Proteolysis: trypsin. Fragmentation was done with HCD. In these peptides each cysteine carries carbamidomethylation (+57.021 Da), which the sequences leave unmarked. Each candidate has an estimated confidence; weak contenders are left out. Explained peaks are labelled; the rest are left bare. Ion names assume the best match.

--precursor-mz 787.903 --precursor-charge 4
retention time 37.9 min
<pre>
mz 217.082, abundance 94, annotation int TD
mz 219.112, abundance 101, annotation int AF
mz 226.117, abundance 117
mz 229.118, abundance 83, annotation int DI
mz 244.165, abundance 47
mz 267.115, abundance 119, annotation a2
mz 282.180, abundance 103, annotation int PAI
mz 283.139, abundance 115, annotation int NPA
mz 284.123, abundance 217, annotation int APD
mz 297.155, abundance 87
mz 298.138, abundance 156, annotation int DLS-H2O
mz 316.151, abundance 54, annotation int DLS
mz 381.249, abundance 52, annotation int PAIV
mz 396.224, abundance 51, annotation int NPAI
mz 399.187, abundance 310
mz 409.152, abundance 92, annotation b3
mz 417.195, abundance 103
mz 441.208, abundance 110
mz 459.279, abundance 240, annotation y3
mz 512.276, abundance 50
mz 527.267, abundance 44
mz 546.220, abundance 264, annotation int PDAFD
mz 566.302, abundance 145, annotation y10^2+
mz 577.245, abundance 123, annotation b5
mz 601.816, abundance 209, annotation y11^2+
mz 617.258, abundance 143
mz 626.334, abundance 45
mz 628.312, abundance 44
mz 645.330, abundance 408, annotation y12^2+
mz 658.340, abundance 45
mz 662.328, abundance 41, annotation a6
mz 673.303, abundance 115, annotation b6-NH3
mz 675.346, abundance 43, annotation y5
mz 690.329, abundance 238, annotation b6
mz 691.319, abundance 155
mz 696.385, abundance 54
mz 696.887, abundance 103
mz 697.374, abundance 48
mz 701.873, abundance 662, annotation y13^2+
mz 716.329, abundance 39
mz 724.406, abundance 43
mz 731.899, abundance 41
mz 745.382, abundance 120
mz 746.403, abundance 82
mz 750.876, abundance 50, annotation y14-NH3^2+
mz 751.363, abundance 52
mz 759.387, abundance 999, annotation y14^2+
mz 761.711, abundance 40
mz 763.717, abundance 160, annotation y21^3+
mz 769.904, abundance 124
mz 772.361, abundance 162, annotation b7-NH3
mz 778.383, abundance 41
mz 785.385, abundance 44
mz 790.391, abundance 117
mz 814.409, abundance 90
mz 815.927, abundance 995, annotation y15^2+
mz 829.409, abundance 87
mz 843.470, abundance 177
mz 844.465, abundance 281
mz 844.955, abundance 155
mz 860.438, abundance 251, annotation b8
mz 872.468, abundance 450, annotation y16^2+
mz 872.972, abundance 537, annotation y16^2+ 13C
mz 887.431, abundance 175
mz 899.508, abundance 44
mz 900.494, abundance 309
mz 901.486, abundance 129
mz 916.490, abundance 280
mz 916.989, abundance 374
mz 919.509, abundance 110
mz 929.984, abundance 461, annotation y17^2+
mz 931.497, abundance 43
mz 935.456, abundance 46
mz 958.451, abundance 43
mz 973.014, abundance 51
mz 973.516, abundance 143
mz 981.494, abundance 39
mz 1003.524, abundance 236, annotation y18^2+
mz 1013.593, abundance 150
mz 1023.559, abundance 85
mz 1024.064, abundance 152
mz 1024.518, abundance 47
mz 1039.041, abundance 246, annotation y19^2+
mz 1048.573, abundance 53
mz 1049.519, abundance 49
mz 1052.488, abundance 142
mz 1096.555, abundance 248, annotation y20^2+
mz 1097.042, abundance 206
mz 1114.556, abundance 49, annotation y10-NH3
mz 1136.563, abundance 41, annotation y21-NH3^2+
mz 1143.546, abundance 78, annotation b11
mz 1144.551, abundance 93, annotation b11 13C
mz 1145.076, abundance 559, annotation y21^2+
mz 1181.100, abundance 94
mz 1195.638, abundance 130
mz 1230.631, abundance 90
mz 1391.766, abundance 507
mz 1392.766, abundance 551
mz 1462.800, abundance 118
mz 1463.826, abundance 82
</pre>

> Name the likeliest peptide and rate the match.
YMNPAIVAPDAFDIIDLSAGGQLTTDQRR
Confidence in the match: 99%

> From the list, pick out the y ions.
y3, y5, y10, y11, y12, y13, y14, y15, y16, y17, y18, y19, y20 and y21.

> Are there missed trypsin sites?
Missed sites: 1, after R28.